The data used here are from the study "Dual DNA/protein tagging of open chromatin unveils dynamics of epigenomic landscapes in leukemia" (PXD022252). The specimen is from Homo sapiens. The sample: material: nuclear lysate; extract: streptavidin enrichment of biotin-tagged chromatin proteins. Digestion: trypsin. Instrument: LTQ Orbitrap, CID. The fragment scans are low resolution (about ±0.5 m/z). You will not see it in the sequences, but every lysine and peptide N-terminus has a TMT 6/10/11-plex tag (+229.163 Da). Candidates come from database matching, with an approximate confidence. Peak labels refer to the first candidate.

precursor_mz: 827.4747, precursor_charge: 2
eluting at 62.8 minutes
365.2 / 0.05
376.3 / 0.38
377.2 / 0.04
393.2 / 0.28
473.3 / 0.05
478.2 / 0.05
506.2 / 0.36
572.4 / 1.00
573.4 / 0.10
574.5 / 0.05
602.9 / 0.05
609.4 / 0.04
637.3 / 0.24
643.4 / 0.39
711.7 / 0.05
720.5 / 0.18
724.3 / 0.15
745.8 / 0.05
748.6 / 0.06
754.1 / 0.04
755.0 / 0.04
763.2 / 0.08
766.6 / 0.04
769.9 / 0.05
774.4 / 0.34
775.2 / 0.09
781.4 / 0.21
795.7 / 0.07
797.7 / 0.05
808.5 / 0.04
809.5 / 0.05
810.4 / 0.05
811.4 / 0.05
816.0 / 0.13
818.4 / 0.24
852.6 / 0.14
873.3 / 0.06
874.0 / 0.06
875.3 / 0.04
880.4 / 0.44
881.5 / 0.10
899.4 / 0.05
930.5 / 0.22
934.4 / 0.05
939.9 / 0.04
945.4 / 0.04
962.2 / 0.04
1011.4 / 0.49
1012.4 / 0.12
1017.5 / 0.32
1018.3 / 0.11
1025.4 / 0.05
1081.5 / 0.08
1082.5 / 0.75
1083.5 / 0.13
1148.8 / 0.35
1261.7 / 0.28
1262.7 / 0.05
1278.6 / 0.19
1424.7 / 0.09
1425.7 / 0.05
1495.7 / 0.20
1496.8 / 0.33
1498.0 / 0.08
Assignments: 376.3 = y1, 572.4 = y3, 643.4 = y4, 774.4 = y5, 930.5 = y7, 1017.5 = y8, 1148.8 = y9, 1261.7 = y10, 393.2 = b1, 506.2 = b2, 637.3 = b3, 724.3 = b4, 781.4 = b5, 880.4 = b6, 1011.4 = b7, 1082.5 = b8, 1278.6 = b10, 365.2 = a1, 478.2 = a2, 609.4 = a3, 818.4 = precursor-H2O++, 377.2 = y1 13C, 573.4 = y3 13C, 881.5 = b6 13C, 1012.4 = b7 13C, 1083.5 = b8 13C, 1262.7 = y10 13C
Suggested sequence: YLMSGVMAPVK (very strong)
Modified residues: only the fixed ones | Calculated mass: 1652.9400 Da | Precursor error: -3.1 ppm | Matched intensity: 73% | Bond coverage: 9 of 10 | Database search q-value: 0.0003 | Protein match: Non-lysosomal glucosylceramidase (GBA2, Q9HCG7) | Protein positions: 576-586 | Neutral mass: 1652.935 Da | Stretches of unproven order: P9-V10